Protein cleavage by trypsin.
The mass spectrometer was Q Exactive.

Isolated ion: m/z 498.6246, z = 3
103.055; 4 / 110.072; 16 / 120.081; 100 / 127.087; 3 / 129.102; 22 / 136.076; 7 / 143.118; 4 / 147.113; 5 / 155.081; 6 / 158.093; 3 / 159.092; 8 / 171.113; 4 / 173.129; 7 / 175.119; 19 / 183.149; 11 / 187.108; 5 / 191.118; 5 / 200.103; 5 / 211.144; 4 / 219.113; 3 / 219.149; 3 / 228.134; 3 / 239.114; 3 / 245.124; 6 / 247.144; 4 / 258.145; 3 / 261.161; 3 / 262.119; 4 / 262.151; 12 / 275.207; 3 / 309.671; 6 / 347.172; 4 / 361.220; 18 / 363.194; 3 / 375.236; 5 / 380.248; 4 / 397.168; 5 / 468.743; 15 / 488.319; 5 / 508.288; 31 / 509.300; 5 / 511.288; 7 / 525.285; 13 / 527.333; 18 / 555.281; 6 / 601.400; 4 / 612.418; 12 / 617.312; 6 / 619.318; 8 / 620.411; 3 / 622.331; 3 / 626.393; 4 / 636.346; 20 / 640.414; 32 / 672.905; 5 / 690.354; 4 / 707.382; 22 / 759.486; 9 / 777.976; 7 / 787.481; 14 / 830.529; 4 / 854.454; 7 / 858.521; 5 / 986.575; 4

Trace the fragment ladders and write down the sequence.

The precursor's neutral mass is 1492.852 Da, given m/z 498.6246 and charge 3+.

y ladder, starting at 19.018 for water plus a proton, read from the C-terminus:
y1 175.119: +156.101 = R
y2 262.151: +87.032 = S
y3 361.220: +99.069 = V
y4 508.288: +147.068 = F
y5 636.346: +128.058 = Q
y6 707.382: +71.036 = A
y7 854.454: +147.072 = F
Gap between the last y ion and the whole peptide (MH+): 639.41 = a gap (residues unknown)

b series, read from the N-terminus, beginning at a proton (1.007):
b 527.333: +526.326 = a gap (residues unknown)
b 640.414: +113.081 = L/I
b 787.481: +147.067 = F
b 858.521: +71.040 = A
b 986.575: +128.054 = Q

What the steps support is <gap 526.326>LFAQFVSR; they leave the rest open. L = Leu or Ile.

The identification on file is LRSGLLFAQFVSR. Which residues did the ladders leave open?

- LRSGL: calculated 526.323, observed 526.326
Total: 1492.851 Da calculated, 1492.852 Da from the precursor.

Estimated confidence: very high
Fragment ions:
immonium F 120.081
b2-NH3 2+ 127.087
int(GL-CO) 143.118
y1-NH3 158.093
int(GL) 171.113
y1 175.119
int(VS) 187.108
int(FA-CO) 191.118
int(AQ) 200.103
int(FA) 219.113
int(FV-CO) 219.149
y2-NH3 245.124
int(FV) 247.144
int(SGL) 258.145
int(LF) 261.161
y2 262.151
y5-H2O 2+ 309.671
int(FAQ) 347.172
y3 361.220
y4 508.288
b5 527.333
a6 612.418
y5-NH3 619.318
y5 636.346
b6 640.414
y6-NH3 690.354
y6 707.382
a7 759.486
b7 787.481
a8 830.529
y7 854.454
b8 858.521
b9 986.575